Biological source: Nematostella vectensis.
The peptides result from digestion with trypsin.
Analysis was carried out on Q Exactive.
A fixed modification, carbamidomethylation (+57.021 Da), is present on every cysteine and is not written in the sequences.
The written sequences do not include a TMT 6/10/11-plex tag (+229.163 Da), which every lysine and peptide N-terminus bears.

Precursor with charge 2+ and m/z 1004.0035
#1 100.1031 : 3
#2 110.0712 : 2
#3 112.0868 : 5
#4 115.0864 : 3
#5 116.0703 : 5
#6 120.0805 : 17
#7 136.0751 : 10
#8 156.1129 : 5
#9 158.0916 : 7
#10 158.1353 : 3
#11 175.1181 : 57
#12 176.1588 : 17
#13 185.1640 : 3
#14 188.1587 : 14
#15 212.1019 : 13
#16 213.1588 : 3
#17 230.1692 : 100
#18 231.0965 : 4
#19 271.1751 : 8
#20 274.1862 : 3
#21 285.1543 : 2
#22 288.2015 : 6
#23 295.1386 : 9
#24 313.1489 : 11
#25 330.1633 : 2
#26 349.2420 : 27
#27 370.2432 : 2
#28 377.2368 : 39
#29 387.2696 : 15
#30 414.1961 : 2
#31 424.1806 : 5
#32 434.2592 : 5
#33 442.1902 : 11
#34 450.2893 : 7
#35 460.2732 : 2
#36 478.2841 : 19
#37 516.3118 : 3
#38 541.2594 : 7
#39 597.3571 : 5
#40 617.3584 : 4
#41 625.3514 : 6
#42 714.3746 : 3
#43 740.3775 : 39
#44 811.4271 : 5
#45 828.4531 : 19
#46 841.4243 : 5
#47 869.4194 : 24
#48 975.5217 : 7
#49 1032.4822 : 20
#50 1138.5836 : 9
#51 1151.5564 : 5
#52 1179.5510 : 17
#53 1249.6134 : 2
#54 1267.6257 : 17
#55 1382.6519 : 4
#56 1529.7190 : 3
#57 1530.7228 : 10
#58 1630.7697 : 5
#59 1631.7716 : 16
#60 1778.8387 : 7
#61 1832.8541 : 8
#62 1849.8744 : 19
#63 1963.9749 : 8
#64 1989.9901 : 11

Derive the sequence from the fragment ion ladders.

For precursor m/z 1004.0035 and charge 2+: neutral mass 2005.992 Da.

y ladder (C-terminus first), start = water + proton (19.018):
y1 175.1181: +156.1003 = R
y2 288.2015: +113.0834 = L/I
y3 387.2696: +99.0681 = V
y4 516.3118: +129.0422 = E
y5 617.3584: +101.0466 = T
y7 828.4531: +211.0947 = a gap consistent with N + P
y8 975.5217: +147.0686 = F
y9 1138.5836: +163.0619 = Y
y10 1267.6257: +129.0421 = E
y11 1382.6519: +115.0262 = D
y12 1529.7190: +147.0671 = F
y13 1630.7697: +101.0507 = T
Remaining mass between the last y ion and MH+: 376.23 = F with the terminal +229.16

b ions, from the N-terminus, starting at a proton (1.007):
b1 377.2368: +376.2295 = F with the terminal +229.16
b2 478.2841: +101.0473 = T
b3 625.3514: +147.0673 = F
b4 740.3775: +115.0261 = D
b5 869.4194: +129.0419 = E
b6 1032.4822: +163.0628 = Y
b7 1179.5510: +147.0688 = F

The steps fix FTFDEYF[211.0947]TEVLR, where a mass stands for residues that they leave open. Leu and Ile weigh the same, so both are written L.

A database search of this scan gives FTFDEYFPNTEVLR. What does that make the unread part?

PN accounts for the 211.0947 gap (calc. 211.096).
Whole peptide: calculated 2005.999 Da, measured 2005.992.

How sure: near certain
Ions assigned:
  112.0868 imm. R-NH3
  120.0805 imm. F
  136.0751 imm. Y
  158.0916 y1-NH3
  175.1181 y1
  185.1640 VL-CO internal
  212.1019 PN internal
  213.1588 VL internal
  230.1692 cleaved tag
  231.0965 TE internal
  271.1751 y2-NH3
  288.2015 y2
  295.1386 PNT-H2O internal
  313.1489 PNT internal
  330.1633 TEV internal
  349.2420 a1
  370.2432 y3-NH3
  377.2368 b1
  387.2696 y3
  442.1902 PNTE internal
  450.2893 a2
  460.2732 b2-H2O
  478.2841 b2
  516.3118 y4
  541.2594 PNTEV internal
  597.3571 a3
  617.3584 y5
  625.3514 b3
  714.3746 y6-NH3
  740.3775 b4
  811.4271 y7-NH3
  828.4531 y7
  841.4243 a5
  869.4194 b5
  975.5217 y8
  1032.4822 b6
  1138.5836 y9
  1151.5564 a7
  1179.5510 b7
  1249.6134 y10-H2O
  1267.6257 y10
  1382.6519 y11
  1529.7190 y12
  1630.7697 y13